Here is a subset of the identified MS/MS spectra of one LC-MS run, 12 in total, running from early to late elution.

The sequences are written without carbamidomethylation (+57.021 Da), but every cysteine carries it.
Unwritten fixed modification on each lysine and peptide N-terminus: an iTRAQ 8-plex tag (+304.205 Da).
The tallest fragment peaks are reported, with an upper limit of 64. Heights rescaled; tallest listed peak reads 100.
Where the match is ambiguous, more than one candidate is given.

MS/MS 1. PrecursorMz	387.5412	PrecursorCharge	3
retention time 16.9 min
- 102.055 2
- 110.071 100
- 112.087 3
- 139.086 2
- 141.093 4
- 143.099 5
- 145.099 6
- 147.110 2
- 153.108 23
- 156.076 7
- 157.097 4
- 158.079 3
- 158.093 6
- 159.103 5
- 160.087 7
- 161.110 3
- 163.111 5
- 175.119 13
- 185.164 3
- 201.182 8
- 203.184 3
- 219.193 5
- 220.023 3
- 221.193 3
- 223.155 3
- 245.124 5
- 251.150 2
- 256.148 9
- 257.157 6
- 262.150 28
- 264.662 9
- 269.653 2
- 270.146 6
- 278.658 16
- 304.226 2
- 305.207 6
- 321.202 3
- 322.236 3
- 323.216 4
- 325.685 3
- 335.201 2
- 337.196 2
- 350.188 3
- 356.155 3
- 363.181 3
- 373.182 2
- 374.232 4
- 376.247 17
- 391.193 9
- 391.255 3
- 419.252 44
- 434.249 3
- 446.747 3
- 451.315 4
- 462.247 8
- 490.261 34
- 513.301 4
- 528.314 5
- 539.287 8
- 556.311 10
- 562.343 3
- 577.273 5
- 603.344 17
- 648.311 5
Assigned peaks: 110.071 (immonium H); 112.087 (immonium R-NH3); 158.093 (y1-NH3); 175.119 (y1); 257.157 (b2^2); 350.188 (b4^2); 363.181 (y3); 376.247 (b1); 462.247 (y4); 513.301 (b2); 577.273 (y5); 648.311 (y6)
Best match: AHADVGMR
Assignment confidence: near certain
Mass error: -4.9 ppm

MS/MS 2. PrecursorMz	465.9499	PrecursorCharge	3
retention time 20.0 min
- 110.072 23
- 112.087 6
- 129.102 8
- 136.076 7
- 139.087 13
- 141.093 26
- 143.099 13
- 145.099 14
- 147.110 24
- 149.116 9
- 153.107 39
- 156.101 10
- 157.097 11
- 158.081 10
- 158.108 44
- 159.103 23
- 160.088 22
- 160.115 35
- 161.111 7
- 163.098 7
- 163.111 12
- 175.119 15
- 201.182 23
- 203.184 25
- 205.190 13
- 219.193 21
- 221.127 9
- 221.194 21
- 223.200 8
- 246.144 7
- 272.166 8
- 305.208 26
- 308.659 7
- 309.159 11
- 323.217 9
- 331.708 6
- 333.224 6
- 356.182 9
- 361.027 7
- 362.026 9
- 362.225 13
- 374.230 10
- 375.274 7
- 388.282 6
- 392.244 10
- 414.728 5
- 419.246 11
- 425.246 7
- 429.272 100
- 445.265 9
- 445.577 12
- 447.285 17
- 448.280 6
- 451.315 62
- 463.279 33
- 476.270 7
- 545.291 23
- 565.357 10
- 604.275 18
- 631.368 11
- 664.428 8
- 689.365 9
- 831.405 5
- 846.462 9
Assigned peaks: 374.230 (y5-H2O^2); 392.244 (b1); 445.265 (b2-H2O); 451.315 (y1); 463.279 (b2); 631.368 (b4); 664.428 (y4); 846.462 (b7)
Best match: SAPATGGVK
Assignment confidence: very likely
Mass error: -4.6 ppm

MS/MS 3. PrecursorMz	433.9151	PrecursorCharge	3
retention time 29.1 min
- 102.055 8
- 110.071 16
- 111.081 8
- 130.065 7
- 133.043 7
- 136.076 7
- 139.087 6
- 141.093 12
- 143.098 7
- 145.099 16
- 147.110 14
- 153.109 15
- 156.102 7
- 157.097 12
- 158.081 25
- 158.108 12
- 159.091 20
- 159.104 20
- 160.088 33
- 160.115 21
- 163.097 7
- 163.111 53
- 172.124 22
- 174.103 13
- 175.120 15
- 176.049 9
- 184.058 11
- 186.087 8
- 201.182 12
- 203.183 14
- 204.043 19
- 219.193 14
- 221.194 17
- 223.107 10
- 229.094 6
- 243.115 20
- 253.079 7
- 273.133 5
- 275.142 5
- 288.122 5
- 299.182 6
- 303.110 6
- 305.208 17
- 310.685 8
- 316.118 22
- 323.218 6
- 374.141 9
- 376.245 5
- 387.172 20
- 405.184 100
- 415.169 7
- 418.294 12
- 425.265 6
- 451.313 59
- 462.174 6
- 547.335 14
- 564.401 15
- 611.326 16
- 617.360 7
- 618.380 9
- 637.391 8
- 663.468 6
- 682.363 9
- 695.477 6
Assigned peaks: 102.055 (immonium E); 110.071 (immonium H); 175.120 (y1); 418.294 (b1); 425.265 (y3); 547.335 (b2); 611.326 (y5); 618.380 (b3); 682.363 (y6)
Best match: LEAAGEIHR
Assignment confidence: very likely
Mass error: -1.1 ppm

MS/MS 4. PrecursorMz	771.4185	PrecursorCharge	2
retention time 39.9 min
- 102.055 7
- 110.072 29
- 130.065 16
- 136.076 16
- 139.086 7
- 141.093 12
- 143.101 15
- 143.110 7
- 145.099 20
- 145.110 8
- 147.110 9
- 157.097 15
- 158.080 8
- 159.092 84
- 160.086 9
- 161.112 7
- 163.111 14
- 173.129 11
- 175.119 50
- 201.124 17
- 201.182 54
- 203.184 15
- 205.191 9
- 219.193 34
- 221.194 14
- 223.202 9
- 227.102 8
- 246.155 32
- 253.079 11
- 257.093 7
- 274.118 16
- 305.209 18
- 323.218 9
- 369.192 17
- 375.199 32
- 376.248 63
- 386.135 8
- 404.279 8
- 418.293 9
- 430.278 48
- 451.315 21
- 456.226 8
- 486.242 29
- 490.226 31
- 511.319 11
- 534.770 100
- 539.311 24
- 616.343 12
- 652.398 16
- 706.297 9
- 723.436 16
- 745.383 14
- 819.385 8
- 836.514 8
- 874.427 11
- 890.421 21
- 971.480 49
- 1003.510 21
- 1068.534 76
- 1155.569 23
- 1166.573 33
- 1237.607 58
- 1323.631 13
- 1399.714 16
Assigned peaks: 102.055 (immonium E); 136.076 (immonium Y); 175.119 (y1); 246.155 (y2); 375.199 (y3); 376.248 (b1); 490.226 (y4); 511.319 (a2); 539.311 (b2); 652.398 (b3); 706.297 (y6); 723.436 (b4); 819.385 (y7); 836.514 (b5); 890.421 (y8); 1003.510 (y9); 1166.573 (y10)
Best match: AYLALTDDEAR
Assignment confidence: very likely
Mass error: +12.0 ppm

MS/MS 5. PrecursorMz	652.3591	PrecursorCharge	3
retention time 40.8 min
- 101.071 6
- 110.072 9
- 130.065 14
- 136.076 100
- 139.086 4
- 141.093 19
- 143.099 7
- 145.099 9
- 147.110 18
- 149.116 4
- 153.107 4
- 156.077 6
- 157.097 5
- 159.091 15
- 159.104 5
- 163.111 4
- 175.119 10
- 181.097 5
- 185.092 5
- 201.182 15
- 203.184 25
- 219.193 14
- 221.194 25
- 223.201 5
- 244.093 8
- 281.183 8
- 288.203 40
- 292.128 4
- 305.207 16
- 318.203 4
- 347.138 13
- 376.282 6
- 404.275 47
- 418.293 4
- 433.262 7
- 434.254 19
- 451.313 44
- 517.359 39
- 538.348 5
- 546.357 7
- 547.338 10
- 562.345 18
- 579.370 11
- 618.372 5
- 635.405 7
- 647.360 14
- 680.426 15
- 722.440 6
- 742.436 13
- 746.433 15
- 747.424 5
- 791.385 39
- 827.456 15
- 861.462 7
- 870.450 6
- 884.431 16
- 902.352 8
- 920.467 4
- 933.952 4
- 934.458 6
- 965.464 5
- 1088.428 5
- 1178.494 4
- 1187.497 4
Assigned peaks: 101.071 (immonium Q); 159.091 (immonium W); 318.203 (y3^2); 418.293 (b1); 451.313 (y1); 538.348 (y2); 546.357 (b2); 618.372 (y3-NH3); 635.405 (y3); 722.440 (y4)
Best match: LQWADESVSPSK
Assignment confidence: very likely
Mass error: -3.4 ppm

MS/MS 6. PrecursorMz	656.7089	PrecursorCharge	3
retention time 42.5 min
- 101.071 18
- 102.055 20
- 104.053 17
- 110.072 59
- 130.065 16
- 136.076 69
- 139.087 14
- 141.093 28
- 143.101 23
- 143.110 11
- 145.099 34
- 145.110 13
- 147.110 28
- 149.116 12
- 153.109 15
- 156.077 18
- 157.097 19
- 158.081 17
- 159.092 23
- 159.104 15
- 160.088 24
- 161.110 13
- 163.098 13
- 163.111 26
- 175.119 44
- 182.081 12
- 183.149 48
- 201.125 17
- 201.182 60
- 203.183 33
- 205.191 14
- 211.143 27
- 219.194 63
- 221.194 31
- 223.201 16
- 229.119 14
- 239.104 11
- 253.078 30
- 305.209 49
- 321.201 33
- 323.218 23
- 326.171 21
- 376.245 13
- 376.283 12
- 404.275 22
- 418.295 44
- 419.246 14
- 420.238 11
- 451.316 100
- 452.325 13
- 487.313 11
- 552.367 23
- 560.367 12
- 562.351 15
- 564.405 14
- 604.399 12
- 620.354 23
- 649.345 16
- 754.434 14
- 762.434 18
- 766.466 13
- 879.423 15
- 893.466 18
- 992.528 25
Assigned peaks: 451.316 (y1); 487.313 (b2-H2O); 552.367 (y2); 562.351 (b3); 766.466 (y4); 879.423 (b6); 992.528 (b7)
Best match: SLGDDSLPIDVTK
Assignment confidence: very likely
Mass error: +0.6 ppm

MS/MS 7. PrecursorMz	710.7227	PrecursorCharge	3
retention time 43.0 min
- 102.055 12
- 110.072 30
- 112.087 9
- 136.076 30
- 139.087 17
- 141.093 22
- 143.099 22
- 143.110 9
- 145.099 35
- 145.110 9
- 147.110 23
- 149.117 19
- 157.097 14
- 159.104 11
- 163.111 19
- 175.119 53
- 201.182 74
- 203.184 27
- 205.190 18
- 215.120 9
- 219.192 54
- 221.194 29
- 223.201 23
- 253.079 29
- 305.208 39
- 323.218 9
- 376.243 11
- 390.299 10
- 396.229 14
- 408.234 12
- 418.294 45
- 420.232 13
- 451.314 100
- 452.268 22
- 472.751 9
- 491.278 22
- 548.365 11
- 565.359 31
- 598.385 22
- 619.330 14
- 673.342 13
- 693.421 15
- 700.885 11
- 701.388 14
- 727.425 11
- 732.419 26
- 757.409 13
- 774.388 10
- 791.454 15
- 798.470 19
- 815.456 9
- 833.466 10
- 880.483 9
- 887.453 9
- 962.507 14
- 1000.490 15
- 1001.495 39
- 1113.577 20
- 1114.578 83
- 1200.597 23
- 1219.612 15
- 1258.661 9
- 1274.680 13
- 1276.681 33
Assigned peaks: 102.055 (immonium E); 376.243 (b1); 451.314 (y1); 491.278 (b2); 598.385 (y2); 619.330 (b3); 727.425 (y3); 732.419 (b4); 798.470 (y4); 815.456 (b5-H2O); 833.466 (b5); 962.507 (b6); 1219.612 (b8)
Best match: ADQLTEEQIAEFK
Assignment confidence: near certain
Mass error: -0.1 ppm

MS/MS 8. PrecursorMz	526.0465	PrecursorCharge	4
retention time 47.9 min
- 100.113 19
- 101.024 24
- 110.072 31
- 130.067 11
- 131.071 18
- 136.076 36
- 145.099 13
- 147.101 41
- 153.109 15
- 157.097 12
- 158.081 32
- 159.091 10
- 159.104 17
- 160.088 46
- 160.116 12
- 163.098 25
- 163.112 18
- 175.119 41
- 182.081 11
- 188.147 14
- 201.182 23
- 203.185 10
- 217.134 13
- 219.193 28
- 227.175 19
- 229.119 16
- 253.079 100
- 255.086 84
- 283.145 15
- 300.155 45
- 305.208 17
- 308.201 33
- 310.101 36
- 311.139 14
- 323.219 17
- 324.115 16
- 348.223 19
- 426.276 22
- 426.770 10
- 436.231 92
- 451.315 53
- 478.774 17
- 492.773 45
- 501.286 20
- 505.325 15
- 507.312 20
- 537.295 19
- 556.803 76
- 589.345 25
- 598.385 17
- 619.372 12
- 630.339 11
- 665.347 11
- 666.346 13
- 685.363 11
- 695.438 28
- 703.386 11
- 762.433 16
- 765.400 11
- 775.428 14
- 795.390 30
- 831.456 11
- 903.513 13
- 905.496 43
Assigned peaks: 110.072 (immonium H); 348.223 (y3^2); 436.231 (b5^2); 451.315 (y1); 492.773 (b6^2); 556.803 (b7^2); 598.385 (y2); 619.372 (b3); 630.339 (b8^2); 695.438 (y3)
Best match: SVQHDIQFFPFK
Assignment confidence: near certain
Mass error: -2.3 ppm

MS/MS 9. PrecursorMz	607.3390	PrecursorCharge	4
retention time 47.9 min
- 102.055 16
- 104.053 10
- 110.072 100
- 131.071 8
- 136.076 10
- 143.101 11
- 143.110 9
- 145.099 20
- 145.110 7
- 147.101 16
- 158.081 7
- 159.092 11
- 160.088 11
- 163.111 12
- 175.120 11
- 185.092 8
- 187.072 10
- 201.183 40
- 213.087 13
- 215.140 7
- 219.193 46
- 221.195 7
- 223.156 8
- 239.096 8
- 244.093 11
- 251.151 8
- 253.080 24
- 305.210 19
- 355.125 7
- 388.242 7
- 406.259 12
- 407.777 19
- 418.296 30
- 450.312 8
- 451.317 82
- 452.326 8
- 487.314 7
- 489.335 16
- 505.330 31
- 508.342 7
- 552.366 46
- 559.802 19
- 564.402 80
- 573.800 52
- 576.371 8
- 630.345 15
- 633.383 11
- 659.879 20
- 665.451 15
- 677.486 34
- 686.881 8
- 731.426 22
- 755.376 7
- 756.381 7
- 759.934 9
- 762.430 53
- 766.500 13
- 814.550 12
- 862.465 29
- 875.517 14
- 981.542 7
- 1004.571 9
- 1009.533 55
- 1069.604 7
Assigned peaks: 102.055 (immonium E); 418.296 (b1); 451.317 (y1); 489.335 (b2); 552.366 (y2); 576.371 (b3); 633.383 (b4); 665.451 (y3); 762.430 (b5); 766.500 (y4); 875.517 (b6); 1004.571 (b7)
Best match: LASGEIEQDVENATLTK
Assignment confidence: near certain
Mass error: +4.4 ppm

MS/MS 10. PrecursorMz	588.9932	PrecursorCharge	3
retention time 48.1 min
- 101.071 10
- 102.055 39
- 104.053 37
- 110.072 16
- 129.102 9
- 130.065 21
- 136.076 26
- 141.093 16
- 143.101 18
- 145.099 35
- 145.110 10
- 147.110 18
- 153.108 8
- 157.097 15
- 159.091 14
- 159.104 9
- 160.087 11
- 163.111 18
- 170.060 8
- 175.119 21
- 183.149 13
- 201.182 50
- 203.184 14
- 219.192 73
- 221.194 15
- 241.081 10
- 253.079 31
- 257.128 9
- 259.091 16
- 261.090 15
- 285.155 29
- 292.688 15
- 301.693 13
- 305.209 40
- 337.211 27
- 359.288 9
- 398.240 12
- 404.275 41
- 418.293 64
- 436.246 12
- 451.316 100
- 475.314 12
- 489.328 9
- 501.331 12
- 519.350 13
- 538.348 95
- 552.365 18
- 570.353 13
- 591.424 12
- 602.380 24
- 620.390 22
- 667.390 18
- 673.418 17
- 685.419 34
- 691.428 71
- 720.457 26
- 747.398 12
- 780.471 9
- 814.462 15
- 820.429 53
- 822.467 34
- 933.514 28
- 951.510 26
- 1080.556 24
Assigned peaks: 102.055 (immonium E); 104.053 (immonium M); 418.293 (b1); 451.316 (y1); 501.331 (b2-H2O); 519.350 (b2); 538.348 (y2); 602.380 (b3-H2O); 620.390 (b3); 673.418 (b4-H2O); 685.419 (y3); 691.428 (b4); 814.462 (y4); 822.467 (b5); 933.514 (b6-H2O); 951.510 (b6); 1080.556 (b7)
Best match: LTTAMEEFSK
Assignment confidence: near certain
Mass error: -0.6 ppm

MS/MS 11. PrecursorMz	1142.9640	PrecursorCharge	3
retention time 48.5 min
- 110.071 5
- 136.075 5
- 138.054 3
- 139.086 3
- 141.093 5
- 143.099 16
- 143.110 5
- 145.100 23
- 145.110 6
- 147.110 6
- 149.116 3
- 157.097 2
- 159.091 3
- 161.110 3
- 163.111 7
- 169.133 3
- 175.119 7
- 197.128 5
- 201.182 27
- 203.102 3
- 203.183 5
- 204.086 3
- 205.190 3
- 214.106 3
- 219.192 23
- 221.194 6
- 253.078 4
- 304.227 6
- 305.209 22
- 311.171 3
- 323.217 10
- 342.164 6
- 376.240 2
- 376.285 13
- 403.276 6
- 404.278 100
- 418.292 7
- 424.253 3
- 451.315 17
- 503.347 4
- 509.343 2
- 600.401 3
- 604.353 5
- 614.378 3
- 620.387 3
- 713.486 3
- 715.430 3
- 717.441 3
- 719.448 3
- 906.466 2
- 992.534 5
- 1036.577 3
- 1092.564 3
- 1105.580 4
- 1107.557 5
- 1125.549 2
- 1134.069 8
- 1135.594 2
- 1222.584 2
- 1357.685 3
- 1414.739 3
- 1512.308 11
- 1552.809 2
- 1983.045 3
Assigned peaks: 136.075 (immonium Y); 305.209 (intact tag); 376.285 (a1); 404.278 (b1); 424.253 (int. PVLGG); 451.315 (y1); 600.401 (b3); 614.378 (y2); 713.486 (b4); 715.430 (y3); 992.534 (y5); 1107.557 (y6); 1222.584 (y7); 1357.685 (y19^2); 1512.308 (y22^2)
Best match: VPVLGGLTVVSDETTKDDYNTYK
Assignment confidence: very likely
Mass error: +0.1 ppm

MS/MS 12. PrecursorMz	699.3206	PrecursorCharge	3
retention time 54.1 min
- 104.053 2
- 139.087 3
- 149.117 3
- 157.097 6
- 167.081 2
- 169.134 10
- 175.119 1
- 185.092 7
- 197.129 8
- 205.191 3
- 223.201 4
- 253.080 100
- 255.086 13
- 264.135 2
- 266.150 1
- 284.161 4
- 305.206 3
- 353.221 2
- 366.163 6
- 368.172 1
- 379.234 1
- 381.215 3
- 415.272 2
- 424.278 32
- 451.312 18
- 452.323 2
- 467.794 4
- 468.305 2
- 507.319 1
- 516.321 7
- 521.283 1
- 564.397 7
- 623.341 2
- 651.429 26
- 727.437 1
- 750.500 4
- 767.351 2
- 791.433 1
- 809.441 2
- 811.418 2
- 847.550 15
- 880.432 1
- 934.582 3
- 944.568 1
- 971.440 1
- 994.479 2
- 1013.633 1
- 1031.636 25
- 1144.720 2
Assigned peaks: 104.053 (immonium M); 175.119 (y1); 521.283 (y4); 623.341 (b3); 767.351 (y6); 880.432 (y7); 971.440 (b6); 994.479 (y9)
Best match: FGNMGCMGGLMDQAFR
Assignment confidence: very likely
Mass error: -0.7 ppm

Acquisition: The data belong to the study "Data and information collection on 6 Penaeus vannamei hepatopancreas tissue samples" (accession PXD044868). The origin of the sample is Penaeus vannamei. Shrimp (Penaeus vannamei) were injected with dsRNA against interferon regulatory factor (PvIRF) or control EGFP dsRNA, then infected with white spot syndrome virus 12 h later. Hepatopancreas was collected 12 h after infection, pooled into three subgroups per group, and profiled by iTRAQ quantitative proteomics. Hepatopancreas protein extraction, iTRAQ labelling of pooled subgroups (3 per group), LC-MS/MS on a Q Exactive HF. Experimental condition: material: hepatopancreas; treatment: white spot syndrome virus infection; time: 12 h post infection. Digest: trypsin. The spectra were recorded on Q Exactive HF.